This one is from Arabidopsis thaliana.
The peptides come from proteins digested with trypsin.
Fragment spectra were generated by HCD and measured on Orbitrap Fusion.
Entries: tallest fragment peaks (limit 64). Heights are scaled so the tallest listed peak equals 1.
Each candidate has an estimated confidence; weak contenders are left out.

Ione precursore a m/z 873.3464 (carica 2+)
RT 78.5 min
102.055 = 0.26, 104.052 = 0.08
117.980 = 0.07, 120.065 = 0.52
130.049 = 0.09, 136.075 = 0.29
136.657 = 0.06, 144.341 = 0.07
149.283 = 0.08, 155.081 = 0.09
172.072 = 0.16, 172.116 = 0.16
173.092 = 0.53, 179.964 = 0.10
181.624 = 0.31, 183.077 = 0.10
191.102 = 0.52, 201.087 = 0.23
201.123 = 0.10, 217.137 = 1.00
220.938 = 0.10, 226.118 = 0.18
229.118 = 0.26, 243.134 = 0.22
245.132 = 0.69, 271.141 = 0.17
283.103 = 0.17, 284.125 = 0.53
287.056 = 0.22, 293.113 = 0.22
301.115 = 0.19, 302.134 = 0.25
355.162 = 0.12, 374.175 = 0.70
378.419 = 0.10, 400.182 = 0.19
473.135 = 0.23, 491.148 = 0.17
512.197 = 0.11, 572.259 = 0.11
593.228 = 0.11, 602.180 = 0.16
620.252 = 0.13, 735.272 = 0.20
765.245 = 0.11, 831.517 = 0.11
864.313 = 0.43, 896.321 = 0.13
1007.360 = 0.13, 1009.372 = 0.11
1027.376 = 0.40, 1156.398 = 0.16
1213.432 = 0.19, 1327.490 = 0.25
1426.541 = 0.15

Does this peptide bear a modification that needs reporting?
No modifications to list.

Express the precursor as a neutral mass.
That works out to 1744.678 Da: (m/z − 1.00728) × 2.

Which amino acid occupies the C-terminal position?
Threonine, i.e. T.

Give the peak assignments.
y1 120.065, y2 191.102, b2 245.132, b3 374.175, b5 620.252, b6 735.272, b7 864.313, b8 1027.376, b9 1156.398, b10 1213.432, b11 1327.490, b12 1426.541, y1-H2O 102.055, y2-H2O 173.092, y3-H2O 302.134, y6-H2O 572.259, b8-H2O 1009.372, a2 217.137, int. GN 172.072, int. EA-H2O 183.077, int. EA 201.087, int. VE-CO 201.123, int. VE 229.118, int. LE 243.134, int. GNV 271.141, int. EGN-H2O 283.103, int. EY 293.113, int. EGN 301.115, int. EGNV 400.182, int. EMDD 491.148, imm(M) 104.052, imm(Y) 136.075

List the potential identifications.
MLEMDDEYEGNVEAT [99%]

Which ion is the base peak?
m/z 217.137 = a2; the first 2 residues (ML), charge 1+, minus CO.

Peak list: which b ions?
b2, b3, b5, b6, b7, b8, b9, b10, b11 and b12.

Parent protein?
Large ribosomal subunit protein uL18z (RPL5A, Q8LBI1), residues 112 to 126 (other genes whose proteins hold it: 5).